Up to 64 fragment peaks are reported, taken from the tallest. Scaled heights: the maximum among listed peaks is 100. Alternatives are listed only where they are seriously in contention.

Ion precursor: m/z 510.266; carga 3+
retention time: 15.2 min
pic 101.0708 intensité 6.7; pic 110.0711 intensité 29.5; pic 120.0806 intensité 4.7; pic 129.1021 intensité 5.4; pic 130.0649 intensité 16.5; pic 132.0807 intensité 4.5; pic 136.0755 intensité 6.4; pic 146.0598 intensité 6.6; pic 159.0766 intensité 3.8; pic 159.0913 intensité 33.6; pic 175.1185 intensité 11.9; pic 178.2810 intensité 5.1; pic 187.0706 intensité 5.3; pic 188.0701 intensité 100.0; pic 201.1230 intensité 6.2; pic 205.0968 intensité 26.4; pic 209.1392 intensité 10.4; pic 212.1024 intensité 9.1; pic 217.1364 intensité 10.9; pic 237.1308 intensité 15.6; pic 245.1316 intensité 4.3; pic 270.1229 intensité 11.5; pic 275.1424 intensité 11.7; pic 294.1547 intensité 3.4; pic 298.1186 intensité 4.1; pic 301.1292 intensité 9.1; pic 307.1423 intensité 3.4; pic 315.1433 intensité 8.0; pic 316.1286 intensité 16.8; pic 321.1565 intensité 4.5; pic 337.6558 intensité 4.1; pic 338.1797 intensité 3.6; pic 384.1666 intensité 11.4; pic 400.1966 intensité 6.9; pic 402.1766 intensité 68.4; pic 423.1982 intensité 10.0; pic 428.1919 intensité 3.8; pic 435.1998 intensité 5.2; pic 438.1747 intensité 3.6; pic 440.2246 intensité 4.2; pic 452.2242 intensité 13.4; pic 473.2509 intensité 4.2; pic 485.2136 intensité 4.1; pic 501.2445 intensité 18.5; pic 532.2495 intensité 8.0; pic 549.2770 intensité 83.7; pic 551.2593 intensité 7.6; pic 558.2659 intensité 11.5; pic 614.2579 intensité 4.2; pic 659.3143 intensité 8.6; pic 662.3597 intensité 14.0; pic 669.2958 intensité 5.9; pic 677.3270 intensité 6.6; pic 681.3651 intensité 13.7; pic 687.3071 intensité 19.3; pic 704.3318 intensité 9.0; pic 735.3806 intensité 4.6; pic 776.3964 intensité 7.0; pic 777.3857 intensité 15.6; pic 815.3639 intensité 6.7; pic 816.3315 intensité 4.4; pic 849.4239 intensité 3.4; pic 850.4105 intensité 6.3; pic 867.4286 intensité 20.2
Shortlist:
  KPNLGNGADLPNYR (prob. 0.99)
Explained intensity: 30%
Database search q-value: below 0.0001
Organism: Homo sapiens
Precursor neutral mass: 1527.776 Da
Order taken from the database: K1-G7
Explained peaks: 175.1185: y1, 338.1797: y2, 452.2242: y3, 549.2770: y4, 275.1424: y4^2+, 662.3597: y5, 777.3857: y6, 681.3651: b7, 867.4286: b9, 321.1565: y2-NH3, 435.1998: y3-NH3, 532.2495: y4-NH3, 501.2445: y9-H2O^2+, 735.3806: b8-NH3, 849.4239: b9-H2O, 850.4105: b9-NH3, 136.0755: immonium Y

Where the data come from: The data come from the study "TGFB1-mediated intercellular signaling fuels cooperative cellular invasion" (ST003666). The sample was obtained from Homo sapiens. Sample details: material: conditioned medium; strain: leader subpopulation. Protease used: trypsin. Spectra were acquired by HCD fragmentation; the instrument was Thermo Orbitrap Fusion Lumos Tribrid.